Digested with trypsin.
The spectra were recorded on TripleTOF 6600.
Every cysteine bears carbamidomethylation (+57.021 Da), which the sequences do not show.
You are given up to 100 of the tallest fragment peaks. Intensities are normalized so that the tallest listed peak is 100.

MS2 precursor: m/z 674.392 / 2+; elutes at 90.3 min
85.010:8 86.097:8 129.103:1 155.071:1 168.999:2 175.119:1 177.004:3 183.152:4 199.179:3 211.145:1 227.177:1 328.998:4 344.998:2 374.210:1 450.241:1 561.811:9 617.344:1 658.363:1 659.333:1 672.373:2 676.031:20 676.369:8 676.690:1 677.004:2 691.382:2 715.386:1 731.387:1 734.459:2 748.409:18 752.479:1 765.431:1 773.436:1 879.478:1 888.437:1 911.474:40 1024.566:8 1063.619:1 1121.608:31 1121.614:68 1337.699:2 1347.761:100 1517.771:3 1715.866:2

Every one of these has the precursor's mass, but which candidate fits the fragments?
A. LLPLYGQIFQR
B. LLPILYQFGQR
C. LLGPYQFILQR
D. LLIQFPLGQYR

Answer A: LLPLYGQIFQR.

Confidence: confident
Annotated peaks:
ion	m/z
y7	911.47
y9	1121.61
y6	748.41
imm L/I	86.10
y8	1024.57
a2	199.18
int PLYGQI	672.37
y5	691.38
y3	450.24
b2	227.18
y6-17	731.39
y1	175.12
int PLY	374.21